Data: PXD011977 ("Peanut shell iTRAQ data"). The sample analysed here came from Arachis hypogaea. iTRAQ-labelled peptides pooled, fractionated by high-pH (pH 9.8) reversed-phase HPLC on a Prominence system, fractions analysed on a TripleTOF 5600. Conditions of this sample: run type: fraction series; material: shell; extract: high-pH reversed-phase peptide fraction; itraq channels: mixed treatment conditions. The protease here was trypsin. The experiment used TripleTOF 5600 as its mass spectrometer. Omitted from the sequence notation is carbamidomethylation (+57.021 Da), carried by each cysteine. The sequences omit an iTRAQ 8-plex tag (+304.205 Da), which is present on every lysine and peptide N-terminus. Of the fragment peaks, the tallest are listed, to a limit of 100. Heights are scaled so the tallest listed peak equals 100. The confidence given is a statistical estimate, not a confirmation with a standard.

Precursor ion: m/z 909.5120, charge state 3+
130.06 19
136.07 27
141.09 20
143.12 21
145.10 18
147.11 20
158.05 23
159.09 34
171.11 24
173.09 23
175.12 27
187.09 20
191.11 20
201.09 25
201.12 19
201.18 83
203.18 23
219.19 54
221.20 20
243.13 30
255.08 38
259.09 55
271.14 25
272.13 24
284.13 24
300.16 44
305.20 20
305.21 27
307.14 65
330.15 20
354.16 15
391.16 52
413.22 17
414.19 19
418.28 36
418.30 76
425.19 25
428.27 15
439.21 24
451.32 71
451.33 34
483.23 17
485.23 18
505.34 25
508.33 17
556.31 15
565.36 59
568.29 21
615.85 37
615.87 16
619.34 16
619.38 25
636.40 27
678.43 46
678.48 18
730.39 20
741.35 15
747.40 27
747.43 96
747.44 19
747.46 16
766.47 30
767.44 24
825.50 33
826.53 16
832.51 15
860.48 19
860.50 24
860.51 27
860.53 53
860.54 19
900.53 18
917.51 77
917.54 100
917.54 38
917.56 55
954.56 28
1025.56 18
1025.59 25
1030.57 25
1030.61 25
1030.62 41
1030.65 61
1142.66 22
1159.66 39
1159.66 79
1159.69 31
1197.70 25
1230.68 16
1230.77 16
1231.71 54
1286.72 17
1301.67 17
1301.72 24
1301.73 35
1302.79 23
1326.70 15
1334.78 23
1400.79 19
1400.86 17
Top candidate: LSNQLGLEAAVEATAEFLNK (secure, 99%)
Mods: only the fixed ones | Elemental formula: C107[13C]14H200N30[15N]2O38 | Calculated monoisotopic mass: 2725.5112 Da | Mass error: +1.1 ppm | Share of listed intensity explained: 30% | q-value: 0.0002 | Protein: pyruvate decarboxylase (Ahy_A04g019093, A0A445DF95) | Protein positions: 227-246 | Organism: Arachis hypogaea | Order not shown by the fragments: A13-T14
Peak annotations:
  305.21 whole tag
  418.30 b1
  451.32 y1
  505.34 b2
  565.36 y2
  619.38 b3
  678.43 y3
  730.39 b4-NH3
  747.43 b4
  825.50 y4
  860.51 b5
  900.53 b6-NH3
  917.54 b6
  954.56 y5
  1025.59 y6
  1030.62 b7
  1159.66 b8
  1197.70 y8
  1230.68 b9
  1301.73 b10
  1326.70 y9
  1400.79 b11